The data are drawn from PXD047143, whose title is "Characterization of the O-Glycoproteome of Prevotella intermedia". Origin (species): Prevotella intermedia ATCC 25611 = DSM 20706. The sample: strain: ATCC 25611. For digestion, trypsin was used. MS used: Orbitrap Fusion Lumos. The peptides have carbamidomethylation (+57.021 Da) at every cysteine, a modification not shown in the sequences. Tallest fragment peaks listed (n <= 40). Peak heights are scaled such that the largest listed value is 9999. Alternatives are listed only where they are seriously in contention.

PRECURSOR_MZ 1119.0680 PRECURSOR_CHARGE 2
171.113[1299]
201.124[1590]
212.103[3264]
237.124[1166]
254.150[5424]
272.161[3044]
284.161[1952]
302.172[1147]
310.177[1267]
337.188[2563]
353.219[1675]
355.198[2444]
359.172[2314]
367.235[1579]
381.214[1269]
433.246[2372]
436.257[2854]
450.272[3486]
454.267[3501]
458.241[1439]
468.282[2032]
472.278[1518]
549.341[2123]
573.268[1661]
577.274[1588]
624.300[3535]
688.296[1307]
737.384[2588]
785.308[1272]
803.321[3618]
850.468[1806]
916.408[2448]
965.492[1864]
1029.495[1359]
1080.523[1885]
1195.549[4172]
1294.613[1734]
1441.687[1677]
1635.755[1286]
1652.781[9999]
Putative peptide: GLTVTLPNFVDDDIINEAYK (confident)
PTMs: none
Molecular formula: C101H157N23O34
Calculated mass: 2236.1263 Da
Species: Prevotella intermedia
Neutral mass: 2236.121 Da
Cleavage: one end was not made by the enzyme
Fragment annotation:
y2	310.18
y3	381.21
y5	624.30
y6	737.38
y7	850.47
y8	965.49
y9	1080.52
y10	1195.55
y11	1294.61
y12	1441.69
y14	1652.78
b2	171.11
b3	272.16
b5	472.28
y14-17	1635.76
b3-18	254.15
b4-18	353.22
b5-18	454.27
int. TV	201.12
int. PN	212.10
int. TVT-18	284.16
int. TVT	302.17
int. PNF	359.17
int. PNFV	458.24
int. PNFVD	573.27
int. PNFVDD	688.30